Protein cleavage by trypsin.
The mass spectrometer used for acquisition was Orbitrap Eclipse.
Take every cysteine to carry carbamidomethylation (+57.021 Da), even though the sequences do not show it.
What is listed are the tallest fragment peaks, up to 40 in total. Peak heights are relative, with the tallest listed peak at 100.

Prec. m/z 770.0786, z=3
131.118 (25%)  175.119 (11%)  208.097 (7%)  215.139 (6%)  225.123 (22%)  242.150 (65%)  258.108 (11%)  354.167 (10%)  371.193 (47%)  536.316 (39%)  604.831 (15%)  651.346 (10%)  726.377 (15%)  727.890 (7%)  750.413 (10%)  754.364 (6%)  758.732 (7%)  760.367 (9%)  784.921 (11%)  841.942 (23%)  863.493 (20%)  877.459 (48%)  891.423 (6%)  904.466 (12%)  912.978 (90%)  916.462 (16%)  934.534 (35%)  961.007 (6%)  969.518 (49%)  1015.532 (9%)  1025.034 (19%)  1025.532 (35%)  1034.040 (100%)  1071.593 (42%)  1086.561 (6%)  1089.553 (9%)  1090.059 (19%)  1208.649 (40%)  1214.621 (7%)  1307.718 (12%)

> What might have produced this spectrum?
1. LQEIAANNFVHHALVDYVVR 0.99

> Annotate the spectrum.
  175.12 y1
  536.32 y4
  651.35 y5
  750.41 y6
  863.49 y7
  934.53 y8
  1071.59 y9
  1208.65 y10
  604.83 y10++
  1307.72 y11
  727.89 y12++
  784.92 y13++
  841.94 y14++
  877.46 y15++
  912.98 y16++
  969.52 y17++
  1034.04 y18++
  242.15 b2
  371.19 b3
  904.47 y16-NH3++
  961.01 y17-NH3++
  1025.03 y18-H2O++
  1025.53 y18-NH3++
  1089.55 y19-NH3++
  225.12 b2-NH3
  354.17 b3-NH3
  258.11 internal QE
  1090.06 y19-NH3++ 13C